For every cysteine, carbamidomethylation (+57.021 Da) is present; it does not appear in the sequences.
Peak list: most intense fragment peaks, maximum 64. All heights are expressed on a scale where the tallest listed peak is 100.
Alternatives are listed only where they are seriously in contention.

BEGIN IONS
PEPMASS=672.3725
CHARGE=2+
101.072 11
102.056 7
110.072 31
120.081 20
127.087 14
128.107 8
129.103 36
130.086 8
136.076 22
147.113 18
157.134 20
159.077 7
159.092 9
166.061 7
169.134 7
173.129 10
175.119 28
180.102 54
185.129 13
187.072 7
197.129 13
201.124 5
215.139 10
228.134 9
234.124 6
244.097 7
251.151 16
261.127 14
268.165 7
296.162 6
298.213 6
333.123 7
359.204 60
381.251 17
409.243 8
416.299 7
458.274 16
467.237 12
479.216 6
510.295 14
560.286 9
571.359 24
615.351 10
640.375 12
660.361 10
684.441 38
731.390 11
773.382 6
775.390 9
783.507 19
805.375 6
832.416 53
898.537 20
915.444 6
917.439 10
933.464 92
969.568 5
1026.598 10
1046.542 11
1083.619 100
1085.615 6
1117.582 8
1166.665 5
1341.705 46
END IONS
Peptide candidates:
1. IM[+15.9949]GGADVILVPSR (0.99)
Theoretical neutral mass: 1342.7279 Da | Error: +1.9 ppm | Explained intensity: 34% | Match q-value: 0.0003 | Measured neutral mass: 1342.730 Da
Fragment annotation: y11 = 1083.619, y3 = 359.204, y6 = 684.441, y1 = 175.119, y5 = 571.359, y8 = 898.537, y7 = 783.507, y4 = 458.274, b2 = 261.127, b2-64 = 197.129, prec-64^2+ = 640.375, y10 = 1026.598, int. M[+15.9949]GGA = 333.123, b8 = 773.382, y9 = 969.568

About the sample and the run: Organism: Enterobacter cloacae. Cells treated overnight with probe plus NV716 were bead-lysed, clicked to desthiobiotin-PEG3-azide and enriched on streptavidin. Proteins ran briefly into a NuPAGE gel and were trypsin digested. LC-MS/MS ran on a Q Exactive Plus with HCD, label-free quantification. The sample: strain: ATCC 23355; material: cell lysate; extract: streptavidin enrichment of click-labelled proteins. Proteolytic enzyme: trypsin. Measurements were performed with Q Exactive Plus as the instrument. Multiply charged fragments may be listed at their singly charged m/z, since the data were charge-deconvoluted.